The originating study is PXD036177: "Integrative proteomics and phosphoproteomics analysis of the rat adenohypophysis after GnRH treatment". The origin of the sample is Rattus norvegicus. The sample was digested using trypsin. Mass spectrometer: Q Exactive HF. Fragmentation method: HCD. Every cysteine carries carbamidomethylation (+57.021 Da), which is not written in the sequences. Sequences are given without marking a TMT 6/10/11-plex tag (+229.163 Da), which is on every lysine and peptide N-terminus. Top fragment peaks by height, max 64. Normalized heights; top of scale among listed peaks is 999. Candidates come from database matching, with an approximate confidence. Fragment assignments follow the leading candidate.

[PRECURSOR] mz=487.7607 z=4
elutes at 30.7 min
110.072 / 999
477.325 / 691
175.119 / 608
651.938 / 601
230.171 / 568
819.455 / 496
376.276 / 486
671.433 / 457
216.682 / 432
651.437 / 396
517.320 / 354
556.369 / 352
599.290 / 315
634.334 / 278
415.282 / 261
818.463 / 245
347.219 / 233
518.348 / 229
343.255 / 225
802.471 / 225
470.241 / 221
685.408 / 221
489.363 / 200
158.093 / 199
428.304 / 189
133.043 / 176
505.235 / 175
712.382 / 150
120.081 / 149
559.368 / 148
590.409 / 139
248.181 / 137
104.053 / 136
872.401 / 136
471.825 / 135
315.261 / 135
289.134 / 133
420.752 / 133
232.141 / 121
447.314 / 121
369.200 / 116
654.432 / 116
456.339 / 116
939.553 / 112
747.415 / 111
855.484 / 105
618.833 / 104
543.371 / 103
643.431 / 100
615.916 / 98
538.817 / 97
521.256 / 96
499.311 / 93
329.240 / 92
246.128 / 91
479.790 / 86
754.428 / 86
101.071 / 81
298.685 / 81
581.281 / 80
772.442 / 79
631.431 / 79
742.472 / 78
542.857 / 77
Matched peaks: y1 175.119, y2 232.141, y3 369.200, y4 470.241, y5 599.290, y6 712.382, y7 872.401, y8 2+ 505.235, b1 329.240, b2 428.304, b3 556.369, b4 2+ 347.219, b5 2+ 420.752, b6 939.553, b7 2+ 538.817, b8 2+ 618.833, y1-NH3 158.093, y5-H2O 581.281, imm Q 101.071, imm H 110.072, imm F 120.081, imm C(cam) 133.043, whole tag 230.171
Top hit: VVQHFVHCIETHGR
P(correct): 99%
Molecular formula: C83[13C]4H135N26[15N]O22S
Precursor mass error: +1.9 ppm
Backbone bonds with an ion: 13 of 13
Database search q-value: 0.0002
Residues whose order the peaks leave open: none